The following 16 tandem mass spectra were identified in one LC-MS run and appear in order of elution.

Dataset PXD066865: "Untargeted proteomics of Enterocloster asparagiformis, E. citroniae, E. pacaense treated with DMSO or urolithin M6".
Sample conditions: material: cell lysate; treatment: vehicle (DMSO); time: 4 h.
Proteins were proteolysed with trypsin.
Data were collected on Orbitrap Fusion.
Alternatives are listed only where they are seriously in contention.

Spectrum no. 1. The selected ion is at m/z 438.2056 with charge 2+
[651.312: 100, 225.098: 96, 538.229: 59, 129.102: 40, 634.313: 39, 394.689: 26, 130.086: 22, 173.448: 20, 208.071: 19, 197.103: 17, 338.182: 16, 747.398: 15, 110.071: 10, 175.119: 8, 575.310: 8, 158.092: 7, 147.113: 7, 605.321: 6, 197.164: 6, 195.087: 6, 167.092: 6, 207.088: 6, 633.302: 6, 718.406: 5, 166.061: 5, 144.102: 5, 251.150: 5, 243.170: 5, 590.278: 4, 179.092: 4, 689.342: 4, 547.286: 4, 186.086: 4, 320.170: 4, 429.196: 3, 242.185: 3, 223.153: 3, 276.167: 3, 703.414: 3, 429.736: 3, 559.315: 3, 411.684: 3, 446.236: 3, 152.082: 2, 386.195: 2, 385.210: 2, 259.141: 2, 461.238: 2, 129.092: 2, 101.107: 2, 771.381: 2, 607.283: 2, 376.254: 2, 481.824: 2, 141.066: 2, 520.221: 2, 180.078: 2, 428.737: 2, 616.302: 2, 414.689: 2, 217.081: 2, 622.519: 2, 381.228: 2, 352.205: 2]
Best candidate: SHITC[+58.0055]TR, probable, 90%
Protein match: Lactonase family protein (WMQ36_11125, A0ABV1D538); Residues: 143-149
Annotated peaks: y1 = 175.119; y2 = 276.167; y4 = 538.229; y5 = 651.312; y6++ = 394.689; b2 = 225.098; b3 = 338.182; y1-NH3 = 158.092; y2-NH3 = 259.141; y4-H2O = 520.221; y5-H2O = 633.302; b2-H2O = 207.088; b3-H2O = 320.170; a2 = 197.103; precursor-H2O++ = 429.196; int HI-CO = 223.153; int HI = 251.150; immonium H = 110.071

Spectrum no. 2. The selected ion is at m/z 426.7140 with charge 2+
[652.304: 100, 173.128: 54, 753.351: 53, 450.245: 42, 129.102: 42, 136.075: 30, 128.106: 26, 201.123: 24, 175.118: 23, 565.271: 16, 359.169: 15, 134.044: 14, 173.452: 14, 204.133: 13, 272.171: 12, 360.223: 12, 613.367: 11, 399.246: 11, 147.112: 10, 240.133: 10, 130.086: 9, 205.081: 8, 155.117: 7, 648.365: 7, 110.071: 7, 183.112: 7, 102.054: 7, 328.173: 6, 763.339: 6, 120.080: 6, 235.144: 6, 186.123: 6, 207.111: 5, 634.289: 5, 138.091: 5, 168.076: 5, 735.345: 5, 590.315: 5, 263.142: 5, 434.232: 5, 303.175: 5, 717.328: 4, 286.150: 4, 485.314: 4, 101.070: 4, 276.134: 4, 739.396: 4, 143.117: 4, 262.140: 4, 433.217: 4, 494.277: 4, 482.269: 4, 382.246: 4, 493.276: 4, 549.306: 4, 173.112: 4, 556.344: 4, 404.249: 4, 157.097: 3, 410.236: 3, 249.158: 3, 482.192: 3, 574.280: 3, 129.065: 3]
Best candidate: VTSDFQR, secure, 99%
Molecular formula: C36H57N11O13; Monoisotopic mass: 851.4137 Da; Matched intensity: 48%; Protein match: Ribonucleoside triphosphate reductase (WMQ36_29450, A0ABV1DFC7); Residues: 46-52
Annotated peaks: y1 = 175.118; y2 = 303.175; y3 = 450.245; y4 = 565.271; y5 = 652.304; y6 = 753.351; b2 = 201.123; y2-NH3 = 286.150; y3-NH3 = 433.217; y5-H2O = 634.289; y6-H2O = 735.345; b2-H2O = 183.112; a2 = 173.128; int FQ = 276.134; immonium Q = 101.070; immonium F = 120.080

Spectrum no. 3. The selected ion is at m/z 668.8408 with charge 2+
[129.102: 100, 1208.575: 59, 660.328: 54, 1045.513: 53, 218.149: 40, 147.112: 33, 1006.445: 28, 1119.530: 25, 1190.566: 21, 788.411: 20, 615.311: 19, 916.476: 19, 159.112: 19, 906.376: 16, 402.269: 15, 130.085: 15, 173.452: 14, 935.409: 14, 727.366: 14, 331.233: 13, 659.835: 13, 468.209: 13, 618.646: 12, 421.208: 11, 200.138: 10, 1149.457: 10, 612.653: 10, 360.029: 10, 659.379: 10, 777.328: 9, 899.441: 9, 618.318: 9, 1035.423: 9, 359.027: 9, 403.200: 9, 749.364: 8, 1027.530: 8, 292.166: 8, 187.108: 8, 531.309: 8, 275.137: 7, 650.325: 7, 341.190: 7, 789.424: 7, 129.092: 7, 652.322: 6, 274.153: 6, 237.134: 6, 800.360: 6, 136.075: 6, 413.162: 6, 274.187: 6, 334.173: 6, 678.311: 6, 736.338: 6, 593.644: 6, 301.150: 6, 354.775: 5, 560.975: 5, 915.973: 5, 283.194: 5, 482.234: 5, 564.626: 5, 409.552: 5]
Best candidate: KYEQEQEALAK, secure, 99%
Molecular formula: C58H93N15O21; Monoisotopic mass: 1335.6670 Da; Matched intensity: 68%
Annotated peaks: y1 = 147.112; y2 = 218.149; y3 = 331.233; y4 = 402.269; y5 = 531.309; y6 = 659.379; y7 = 788.411; y8 = 916.476; y9 = 1045.513; y10 = 1208.575; b2 = 292.166; b3 = 421.208; b5 = 678.311; b7 = 935.409; b7++ = 468.209; b8 = 1006.445; b9 = 1119.530; b10 = 1190.566; y1-H2O = 129.102; y1-NH3 = 130.085; y2-H2O = 200.138; y8-NH3 = 899.441; b2-H2O = 274.153; b2-NH3 = 275.137; b3-H2O = 403.200; precursor-H2O++ = 659.835; precursor-NH3++ = 660.328; immonium Y = 136.075

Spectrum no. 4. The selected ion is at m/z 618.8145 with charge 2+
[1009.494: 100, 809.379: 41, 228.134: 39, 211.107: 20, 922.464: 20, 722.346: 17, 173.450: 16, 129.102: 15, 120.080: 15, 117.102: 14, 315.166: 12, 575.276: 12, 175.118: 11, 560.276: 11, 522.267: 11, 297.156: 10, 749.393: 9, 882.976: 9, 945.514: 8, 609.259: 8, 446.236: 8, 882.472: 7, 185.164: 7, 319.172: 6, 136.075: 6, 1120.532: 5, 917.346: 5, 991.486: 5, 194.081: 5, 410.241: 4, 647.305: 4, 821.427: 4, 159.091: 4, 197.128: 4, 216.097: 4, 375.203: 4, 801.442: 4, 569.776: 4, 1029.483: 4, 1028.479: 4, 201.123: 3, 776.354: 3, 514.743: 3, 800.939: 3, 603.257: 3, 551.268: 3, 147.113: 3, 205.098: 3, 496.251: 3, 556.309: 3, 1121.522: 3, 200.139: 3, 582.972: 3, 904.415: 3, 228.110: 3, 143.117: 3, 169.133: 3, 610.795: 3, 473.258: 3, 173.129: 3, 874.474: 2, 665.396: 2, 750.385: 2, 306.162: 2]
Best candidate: VQSLSFEAAER, secure, 99%
Molecular formula: C53H85N15O19; Monoisotopic mass: 1235.6146 Da; Matched intensity: 61%; Protein match: Oligopeptidase F (pepF, C0D4J9); Residues: 113-123
Annotated peaks: y1 = 175.118; y4 = 446.236; y5 = 575.276; y6 = 722.346; y7 = 809.379; y8 = 922.464; y9 = 1009.494; b2 = 228.134; b3 = 315.166; y9-H2O = 991.486; y9-H2O++ = 496.251; y10-NH3 = 1120.532; y10-H2O++ = 560.276; b2-NH3 = 211.107; b3-H2O = 297.156; b4-H2O = 410.241; a2 = 200.139; int SL-CO = 173.129; int SL = 201.123; int QS = 216.097; immonium F = 120.080

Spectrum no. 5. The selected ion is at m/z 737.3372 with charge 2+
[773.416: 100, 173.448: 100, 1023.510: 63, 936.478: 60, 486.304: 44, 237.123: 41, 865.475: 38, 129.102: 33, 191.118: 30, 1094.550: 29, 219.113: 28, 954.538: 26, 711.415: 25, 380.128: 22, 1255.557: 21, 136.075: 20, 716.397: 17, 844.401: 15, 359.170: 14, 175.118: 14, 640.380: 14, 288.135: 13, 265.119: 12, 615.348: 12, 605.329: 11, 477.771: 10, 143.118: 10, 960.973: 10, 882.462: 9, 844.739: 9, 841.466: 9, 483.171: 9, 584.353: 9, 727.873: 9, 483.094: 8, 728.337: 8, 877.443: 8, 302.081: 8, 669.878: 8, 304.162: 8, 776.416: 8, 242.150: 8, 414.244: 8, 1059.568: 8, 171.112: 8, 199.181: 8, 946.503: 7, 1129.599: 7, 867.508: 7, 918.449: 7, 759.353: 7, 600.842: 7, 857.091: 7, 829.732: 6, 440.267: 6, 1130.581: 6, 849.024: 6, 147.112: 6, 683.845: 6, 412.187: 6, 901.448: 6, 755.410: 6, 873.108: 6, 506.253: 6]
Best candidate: AFC[+58.0055]ASYGTEPITR, probable, 90%
Protein match: ABC-ATPase domain-containing protein (WMQ36_25490, A0ABV1DD62); Residues: 429-441
Annotated peaks: y1 = 175.118; y4 = 486.304; y5 = 615.348; y6 = 716.397; y7 = 773.416; y8 = 936.478; y9 = 1023.510; y10 = 1094.550; y11 = 1255.557; b2 = 219.113; b3 = 380.128; y7-H2O = 755.410; a2 = 191.118; precursor-H2O++ = 728.337; immonium Y = 136.075

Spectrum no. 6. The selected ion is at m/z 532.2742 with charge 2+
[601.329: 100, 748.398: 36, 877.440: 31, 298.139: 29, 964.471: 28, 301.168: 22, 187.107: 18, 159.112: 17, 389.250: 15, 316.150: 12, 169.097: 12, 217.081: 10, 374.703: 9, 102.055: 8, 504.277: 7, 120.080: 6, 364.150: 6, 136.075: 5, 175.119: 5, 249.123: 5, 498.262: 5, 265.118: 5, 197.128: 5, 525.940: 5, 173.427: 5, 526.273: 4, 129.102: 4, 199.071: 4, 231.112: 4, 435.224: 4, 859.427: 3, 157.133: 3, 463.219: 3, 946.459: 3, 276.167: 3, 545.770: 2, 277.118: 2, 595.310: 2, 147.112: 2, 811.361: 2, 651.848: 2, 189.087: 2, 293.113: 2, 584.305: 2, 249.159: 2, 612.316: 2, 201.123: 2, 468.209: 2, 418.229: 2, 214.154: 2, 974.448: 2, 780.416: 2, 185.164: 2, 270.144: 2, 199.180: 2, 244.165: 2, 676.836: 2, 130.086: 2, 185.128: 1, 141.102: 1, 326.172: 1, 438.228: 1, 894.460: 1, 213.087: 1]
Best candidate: VSEFPDLTR, secure, 99%
Molecular formula: C47H74N12O16; Monoisotopic mass: 1062.5346 Da; Matched intensity: 82%; Protein match: Peptidase T (pepT, C0D0H6); Residues: 116-124
Annotated peaks: y1 = 175.119; y2 = 276.167; y3 = 389.250; y4 = 504.277; y5 = 601.329; y5++ = 301.168; y6 = 748.398; y6++ = 374.703; y7 = 877.440; y8 = 964.471; b2 = 187.107; b3 = 316.150; b4 = 463.219; y5-NH3 = 584.305; y7-H2O = 859.427; y8-H2O = 946.459; b2-H2O = 169.097; b3-H2O = 298.139; a2 = 159.112; a4 = 435.224; int SE-CO = 189.087; int SE-H2O = 199.071; int PD = 213.087; int SE = 217.081; int EF-CO = 249.123; int EF = 277.118; int PDL = 326.172; int SEF = 364.150; immonium E = 102.055; immonium F = 120.080

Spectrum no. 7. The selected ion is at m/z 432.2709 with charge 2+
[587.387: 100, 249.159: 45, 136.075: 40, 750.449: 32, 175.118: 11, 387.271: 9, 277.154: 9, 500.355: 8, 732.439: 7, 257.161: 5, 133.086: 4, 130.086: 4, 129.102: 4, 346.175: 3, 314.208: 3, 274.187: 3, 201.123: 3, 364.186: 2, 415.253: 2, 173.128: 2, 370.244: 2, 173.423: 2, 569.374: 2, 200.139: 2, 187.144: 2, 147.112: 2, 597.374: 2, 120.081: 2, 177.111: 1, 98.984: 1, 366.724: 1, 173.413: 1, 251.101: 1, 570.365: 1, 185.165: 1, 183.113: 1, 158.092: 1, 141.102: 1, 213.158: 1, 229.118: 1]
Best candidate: IYSLIVR, secure, 99%
Molecular formula: C41H70N10O10; Monoisotopic mass: 862.5276 Da; Matched intensity: 91%
Annotated peaks: y1 = 175.118; y2 = 274.187; y3 = 387.271; y4 = 500.355; y5 = 587.387; y6 = 750.449; b2 = 277.154; b3 = 364.186; y1-NH3 = 158.092; y2-NH3 = 257.161; y3-NH3 = 370.244; y5-H2O = 569.374; y5-NH3 = 570.365; y6-H2O = 732.439; y6-H2O++ = 366.724; b3-H2O = 346.175; a2 = 249.159; int SL-CO = 173.128; int SL-H2O = 183.113; int IV-CO = 185.165; int SL = 201.123; int IV = 213.158; int YS = 251.101; int SLI = 314.208; immonium Y = 136.075

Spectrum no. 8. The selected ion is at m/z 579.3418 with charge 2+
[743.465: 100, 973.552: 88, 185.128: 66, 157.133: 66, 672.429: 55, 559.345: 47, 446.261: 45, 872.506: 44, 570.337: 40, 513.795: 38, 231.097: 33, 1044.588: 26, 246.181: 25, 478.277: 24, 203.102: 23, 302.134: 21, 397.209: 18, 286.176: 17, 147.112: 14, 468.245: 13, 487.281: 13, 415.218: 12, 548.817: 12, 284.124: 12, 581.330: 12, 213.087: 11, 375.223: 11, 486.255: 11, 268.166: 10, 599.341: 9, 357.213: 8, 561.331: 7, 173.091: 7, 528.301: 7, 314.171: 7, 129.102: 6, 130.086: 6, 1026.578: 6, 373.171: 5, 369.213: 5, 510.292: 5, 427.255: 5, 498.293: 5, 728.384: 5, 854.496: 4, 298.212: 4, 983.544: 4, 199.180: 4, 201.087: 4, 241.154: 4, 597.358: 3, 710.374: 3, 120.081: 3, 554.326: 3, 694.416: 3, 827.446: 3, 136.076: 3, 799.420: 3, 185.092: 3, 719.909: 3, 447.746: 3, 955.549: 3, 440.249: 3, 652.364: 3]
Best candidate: LATEALIAEVK, secure, 99%
Molecular formula: C52H92N12O17; Monoisotopic mass: 1156.6703 Da; Matched intensity: 91%; Protein match: Glyoxylate carboligase (ABID13_002831, A0AA41K554); Residues: 321-331
Annotated peaks: y1 = 147.112; y2 = 246.181; y3 = 375.223; y4 = 446.261; y5 = 559.345; y6 = 672.429; y7 = 743.465; y8 = 872.506; y9 = 973.552; y9++ = 487.281; y10 = 1044.588; b2 = 185.128; b3 = 286.176; b4 = 415.218; b5 = 486.255; b6 = 599.341; y1-H2O = 129.102; y1-NH3 = 130.086; y3-H2O = 357.213; y8-H2O = 854.496; y9-H2O = 955.549; y9-H2O++ = 478.277; y10-H2O = 1026.578; y10-H2O++ = 513.795; b3-H2O = 268.166; b4-H2O = 397.209; b5-H2O = 468.245; b6-H2O = 581.330; b7-H2O = 694.416; a2 = 157.133; precursor-H2O++ = 570.337; int AT = 173.091; int EA = 201.087; int TE-CO = 203.102; int TE-H2O = 213.087; int TE = 231.097; int ATE-H2O = 284.124; int ALI = 298.212; int ATE = 302.134; int EAL = 314.171; int ATEA = 373.171; int EALI = 427.255

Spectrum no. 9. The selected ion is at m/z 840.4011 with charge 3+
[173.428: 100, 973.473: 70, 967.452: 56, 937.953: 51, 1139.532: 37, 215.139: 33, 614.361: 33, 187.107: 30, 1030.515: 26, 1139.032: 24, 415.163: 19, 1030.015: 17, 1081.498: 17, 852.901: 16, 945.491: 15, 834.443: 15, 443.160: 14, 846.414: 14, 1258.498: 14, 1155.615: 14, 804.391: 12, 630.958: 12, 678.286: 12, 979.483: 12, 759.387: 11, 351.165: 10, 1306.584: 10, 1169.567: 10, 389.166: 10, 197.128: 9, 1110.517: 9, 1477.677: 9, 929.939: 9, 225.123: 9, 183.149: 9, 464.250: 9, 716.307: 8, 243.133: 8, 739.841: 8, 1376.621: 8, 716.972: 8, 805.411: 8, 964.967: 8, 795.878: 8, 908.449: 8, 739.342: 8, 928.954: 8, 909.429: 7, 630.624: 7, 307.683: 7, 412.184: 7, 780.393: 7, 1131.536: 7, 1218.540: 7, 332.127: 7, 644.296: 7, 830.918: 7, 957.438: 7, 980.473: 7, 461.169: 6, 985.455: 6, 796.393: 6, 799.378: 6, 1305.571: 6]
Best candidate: ELGC[+58.0055]IAGINITASHNPPEYNGYK, probable, 90%
Annotated peaks: y5 = 644.296; y8 = 967.452; y9 = 1081.498; y10 = 1218.540; y11 = 1305.571; y12 = 1376.621; y13 = 1477.677; y13++ = 739.342; y14++ = 795.878; y15++ = 852.901; y17++ = 937.953; y18++ = 973.473; y19++ = 1030.015; y20++ = 1110.517; y21++ = 1139.032; b2 = 243.133; b4 = 461.169; y17-H2O++ = 928.954; y18-NH3++ = 964.967; b2-H2O = 225.123; b4-H2O = 443.160; b18-NH3++ = 929.939; a2 = 215.139; int LGC[+58.0055] = 332.127; y13++ iso1 = 739.841; y19++ iso1 = 1030.515; y21++ iso1 = 1139.532

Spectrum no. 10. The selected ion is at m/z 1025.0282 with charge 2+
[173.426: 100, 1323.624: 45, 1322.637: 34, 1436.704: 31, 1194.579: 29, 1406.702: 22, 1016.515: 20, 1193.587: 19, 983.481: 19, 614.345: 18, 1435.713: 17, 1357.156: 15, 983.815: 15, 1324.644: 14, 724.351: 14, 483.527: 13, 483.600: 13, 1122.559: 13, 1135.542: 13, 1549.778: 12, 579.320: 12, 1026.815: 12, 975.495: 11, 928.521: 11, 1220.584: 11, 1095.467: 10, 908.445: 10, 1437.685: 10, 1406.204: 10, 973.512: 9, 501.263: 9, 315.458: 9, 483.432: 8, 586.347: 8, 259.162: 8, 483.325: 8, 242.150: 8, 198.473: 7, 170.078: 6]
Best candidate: KAEATLIEAVDEAEYLGAR, probable, 90%
Molecular formula: C89H145N23O32; Monoisotopic mass: 2048.0426 Da; Matched intensity: 27%; Protein match: TIM barrel protein (WMQ36_17170, A0ABV1DC27); Residues: 88-106
Annotated peaks: y5 = 579.320; y8 = 908.445; y10 = 1122.559; y11 = 1193.587; y12 = 1322.637; y13 = 1435.713; b5 = 501.263; b6 = 614.345; b13-NH3 = 1324.644; precursor-NH3++ = 1016.515; int LGA = 242.150

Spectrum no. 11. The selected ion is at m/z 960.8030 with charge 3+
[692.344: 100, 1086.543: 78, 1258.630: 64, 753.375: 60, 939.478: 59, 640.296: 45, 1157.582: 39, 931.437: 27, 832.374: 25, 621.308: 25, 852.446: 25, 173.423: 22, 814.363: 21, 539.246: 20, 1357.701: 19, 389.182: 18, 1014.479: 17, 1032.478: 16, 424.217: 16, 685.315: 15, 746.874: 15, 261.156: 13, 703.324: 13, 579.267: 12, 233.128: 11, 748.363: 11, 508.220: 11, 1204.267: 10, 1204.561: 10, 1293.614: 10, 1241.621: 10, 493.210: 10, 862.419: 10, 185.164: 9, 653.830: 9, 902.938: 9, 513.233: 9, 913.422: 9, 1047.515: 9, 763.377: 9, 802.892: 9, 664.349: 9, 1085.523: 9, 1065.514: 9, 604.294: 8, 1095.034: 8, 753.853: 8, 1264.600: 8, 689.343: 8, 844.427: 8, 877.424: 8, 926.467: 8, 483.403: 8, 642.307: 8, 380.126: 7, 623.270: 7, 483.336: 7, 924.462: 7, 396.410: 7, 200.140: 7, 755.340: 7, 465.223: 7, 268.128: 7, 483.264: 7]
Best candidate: AKFC[+58.0055]AIPSTSGTATEVTAFSVITDYNK, probable, 90%
Protein match: NADPH-dependent butanol dehydrogenase (adh, C0D5Y6); Residues: 171-197
Annotated peaks: y2 = 261.156; y3 = 424.217; y4 = 539.246; y5 = 640.296; y6 = 753.375; y7 = 852.446; y8 = 939.478; y9 = 1086.543; y10 = 1157.582; y11 = 1258.630; y12 = 1357.701; y21++ = 1095.034; b2 = 200.140; b4 = 508.220; b6 = 692.344; b13 = 1293.614; b17++ = 862.419; y5-NH3 = 623.270; y11-NH3++ = 621.308; b12-H2O = 1204.561; b16-H2O++ = 802.892; a6 = 664.349; int FC[+58.0055]A = 380.126; int FC[+58.0055]AI = 493.210

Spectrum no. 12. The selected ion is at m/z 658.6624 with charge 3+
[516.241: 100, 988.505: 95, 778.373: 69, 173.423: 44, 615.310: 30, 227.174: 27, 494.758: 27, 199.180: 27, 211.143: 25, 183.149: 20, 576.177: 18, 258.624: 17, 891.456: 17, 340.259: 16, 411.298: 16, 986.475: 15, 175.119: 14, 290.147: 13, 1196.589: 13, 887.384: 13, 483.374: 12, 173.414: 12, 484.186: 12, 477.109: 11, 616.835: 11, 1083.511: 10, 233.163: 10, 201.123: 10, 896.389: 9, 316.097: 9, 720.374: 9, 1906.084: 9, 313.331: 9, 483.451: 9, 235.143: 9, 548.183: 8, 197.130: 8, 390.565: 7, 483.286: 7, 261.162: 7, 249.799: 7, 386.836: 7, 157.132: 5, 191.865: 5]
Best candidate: LILAPGC[+58.0055]C[+58.0055]VPLYVPEDR, probable, 90%
Annotated peaks: y1 = 175.119; y2 = 290.147; y4 = 516.241; y4++ = 258.624; y5 = 615.310; y6 = 778.373; y7 = 891.456; y8 = 988.505; y8++ = 494.758; b2 = 227.174; b3 = 340.259; b4 = 411.298; b8 = 887.384; b9 = 986.475; b10 = 1083.511; b11 = 1196.589; a2 = 199.180; int PL-CO = 183.149; int PL = 211.143; int PGC[+58.0055] = 316.097; int PGC[+58.0055]C[+58.0055] = 477.109; int PGC[+58.0055]C[+58.0055]V = 576.177

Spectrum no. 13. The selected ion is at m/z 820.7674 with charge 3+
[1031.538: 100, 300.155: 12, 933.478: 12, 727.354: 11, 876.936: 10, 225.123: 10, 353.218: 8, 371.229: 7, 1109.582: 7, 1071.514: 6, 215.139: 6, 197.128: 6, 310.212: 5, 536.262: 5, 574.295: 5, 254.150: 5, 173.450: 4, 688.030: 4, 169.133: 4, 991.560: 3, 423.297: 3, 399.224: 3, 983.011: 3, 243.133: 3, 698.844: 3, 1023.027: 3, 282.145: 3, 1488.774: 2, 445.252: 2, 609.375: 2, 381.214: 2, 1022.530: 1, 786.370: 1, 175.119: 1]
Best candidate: ELGVPVLLWGPLDERPDENGVR, secure, 99%
Molecular formula: C110H174N30O34; Monoisotopic mass: 2459.2809 Da; Matched intensity: 95%; Protein match: L-fucose/L-arabinose isomerase family protein (WMQ36_01985, A0ABV1D023); Residues: 91-112
Annotated peaks: y1 = 175.119; y4 = 445.252; y5 = 574.295; y7 = 786.370; y9 = 1071.514; y9++ = 536.262; y12++ = 698.844; y13++ = 727.354; y15++ = 876.936; y16++ = 933.478; y17++ = 983.011; y18++ = 1031.538; y20++ = 1109.582; b2 = 243.133; b3 = 300.155; b4 = 399.224; y18-H2O++ = 1022.530; y18-NH3++ = 1023.027; b2-H2O = 225.123; b3-H2O = 282.145; b4-H2O = 381.214; a2 = 215.139; a4 = 371.229; int VP-CO = 169.133; int VP = 197.128; int GVP = 254.150; int PVL = 310.212; int GVPV = 353.218; int PVLL = 423.297; int PVLLW = 609.375

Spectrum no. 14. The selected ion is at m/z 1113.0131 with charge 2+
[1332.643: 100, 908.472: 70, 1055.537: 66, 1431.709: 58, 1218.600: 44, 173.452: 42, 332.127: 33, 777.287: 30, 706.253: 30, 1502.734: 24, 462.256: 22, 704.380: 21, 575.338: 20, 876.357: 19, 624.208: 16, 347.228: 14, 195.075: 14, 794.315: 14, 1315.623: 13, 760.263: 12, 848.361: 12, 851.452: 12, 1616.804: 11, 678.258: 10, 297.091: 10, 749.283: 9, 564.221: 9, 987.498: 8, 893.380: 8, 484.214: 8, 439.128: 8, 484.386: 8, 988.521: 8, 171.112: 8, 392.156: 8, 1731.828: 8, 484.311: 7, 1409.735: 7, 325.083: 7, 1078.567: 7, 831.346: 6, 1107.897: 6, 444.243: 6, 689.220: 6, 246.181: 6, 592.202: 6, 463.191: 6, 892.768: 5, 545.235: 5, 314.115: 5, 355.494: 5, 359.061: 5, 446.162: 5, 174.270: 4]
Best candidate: GIC[+58.0055]YNNAVNYFGFELDTVK, probable, 90%
Protein match: Uronate isomerase (uxaC, A0A3E2VL55); Residues: 453-471
Annotated peaks: y2 = 246.181; y3 = 347.228; y4 = 462.256; y5 = 575.338; y6 = 704.380; y7 = 851.452; y8 = 908.472; y9 = 1055.537; y10 = 1218.600; y11 = 1332.643; y12 = 1431.709; y13 = 1502.734; y14 = 1616.804; b2 = 171.112; b3 = 332.127; b7 = 794.315; b8 = 893.380; y4-H2O = 444.243; y11-NH3 = 1315.623; b3-H2O = 314.115; b5-NH3 = 592.202; b6-NH3 = 706.253; b7-NH3 = 777.287; b8-NH3 = 876.357; int C[+58.0055]Y-CO = 297.091; int C[+58.0055]Y = 325.083; int YNN = 392.156; int C[+58.0055]YN = 439.128; int YNNA = 463.191

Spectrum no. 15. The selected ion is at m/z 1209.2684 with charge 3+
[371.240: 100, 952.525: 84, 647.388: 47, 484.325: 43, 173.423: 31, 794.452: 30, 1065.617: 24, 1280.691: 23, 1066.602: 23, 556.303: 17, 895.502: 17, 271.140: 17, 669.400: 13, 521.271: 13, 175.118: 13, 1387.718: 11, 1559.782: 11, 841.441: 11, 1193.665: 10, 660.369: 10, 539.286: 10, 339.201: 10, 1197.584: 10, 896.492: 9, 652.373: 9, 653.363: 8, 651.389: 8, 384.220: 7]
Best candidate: QAAITALGDWGLQNIQNGTDDYSQLGTFYLPVR, probable, 90%
Molecular formula: C162H245N43O52; Monoisotopic mass: 3624.7849 Da; Matched intensity: 80%; Protein match: ABC transporter substrate-binding protein (WMQ36_22655, A0ABV1DCP5); Residues: 299-331
Annotated peaks: y1 = 175.118; y3 = 371.240; y4 = 484.325; y5 = 647.388; y6 = 794.452; y7 = 895.502; y8 = 952.525; y9 = 1065.617; y10 = 1193.665; y11 = 1280.691; b3 = 271.140; b4 = 384.220; b6 = 556.303; b7 = 669.400; b9 = 841.441; b6-NH3 = 539.286; b7-H2O = 651.389; b7-NH3 = 652.373; int FYLP = 521.271

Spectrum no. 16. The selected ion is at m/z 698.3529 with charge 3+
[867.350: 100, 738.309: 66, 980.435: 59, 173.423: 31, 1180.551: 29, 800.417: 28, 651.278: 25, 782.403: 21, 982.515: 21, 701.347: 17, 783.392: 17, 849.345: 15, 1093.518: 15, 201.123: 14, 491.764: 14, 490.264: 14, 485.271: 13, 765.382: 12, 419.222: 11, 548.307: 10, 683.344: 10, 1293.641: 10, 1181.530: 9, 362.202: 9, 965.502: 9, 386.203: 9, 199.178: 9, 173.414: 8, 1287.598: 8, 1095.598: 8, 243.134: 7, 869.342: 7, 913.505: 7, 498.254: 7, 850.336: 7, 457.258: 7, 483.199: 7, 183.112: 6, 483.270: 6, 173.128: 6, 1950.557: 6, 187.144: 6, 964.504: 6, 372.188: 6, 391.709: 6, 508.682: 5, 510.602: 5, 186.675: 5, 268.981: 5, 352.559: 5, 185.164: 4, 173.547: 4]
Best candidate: LSNAVDTVISLIESC[+58.0055]AGSQK, probable, 90%
Protein match: UDP-N-acetylglucosamine--N-acetylmuramyl-(pentapeptide) pyrophosphoryl-undecaprenol N-acetylglucosamine transferase (murG, C0CUP5); Residues: 338-357
Annotated peaks: y3 = 362.202; y4 = 419.222; y5 = 490.264; y6 = 651.278; y7 = 738.309; y8 = 867.350; y9 = 980.435; y10 = 1093.518; y11 = 1180.551; y12 = 1293.641; b2 = 201.123; b4 = 386.203; b5 = 485.271; b7 = 701.347; b8 = 800.417; b9 = 913.505; y8-H2O = 849.345; b2-H2O = 183.112; b7-H2O = 683.344; b8-H2O = 782.403; b8-NH3 = 783.392; b10-H2O = 982.515; b11-H2O = 1095.598; a2 = 173.128; int IE = 243.134; int SNAV = 372.188